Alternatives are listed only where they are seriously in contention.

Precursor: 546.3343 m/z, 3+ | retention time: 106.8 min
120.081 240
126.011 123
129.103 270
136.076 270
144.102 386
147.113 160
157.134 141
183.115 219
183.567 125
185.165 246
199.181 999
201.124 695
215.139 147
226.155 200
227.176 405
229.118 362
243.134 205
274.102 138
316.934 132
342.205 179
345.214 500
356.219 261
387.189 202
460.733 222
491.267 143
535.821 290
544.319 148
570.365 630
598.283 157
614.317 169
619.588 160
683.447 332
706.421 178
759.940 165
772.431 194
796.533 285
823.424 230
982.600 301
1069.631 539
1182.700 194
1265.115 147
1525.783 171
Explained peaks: 129.103 y1-18; 147.113 y1; 183.115 int. LS-18; 199.181 a2; 201.124 int. LS; 215.139 int. LE-28; 226.155 int. PK; 227.176 b2; 229.118 int. EV; 243.134 int. LE; 274.102 int. SGE; 342.205 int. LEV; 345.214 y3; 356.219 b3; 387.189 int. LSGE; 570.365 y5; 683.447 y6; 796.533 y7; 982.600 y9; 1069.631 y10; 1182.700 y11
Top candidate: LLEVLSGEILPKPTK 99%
Formula: C76H133N17O22; Monoisotopic mass: 1635.9811 Da; Precursor error: -0.0 ppm; Intensity explained: 64%; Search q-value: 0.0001; Organism: Homo sapiens; Neutral mass: 1635.981 Da; Residues whose order the peaks leave open: G7-E8, P11-K12, P13-T14

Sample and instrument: Organism: Homo sapiens. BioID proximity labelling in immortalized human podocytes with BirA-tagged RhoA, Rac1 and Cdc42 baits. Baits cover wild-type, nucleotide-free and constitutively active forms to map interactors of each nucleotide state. Experimental condition: material: immortalized podocytes, streptavidin pulldown; treatment: BioID bait Rac1; genotype: nucleotide-free mutant. Proteins were proteolysed with trypsin. Mass spectrometer: Orbitrap Fusion.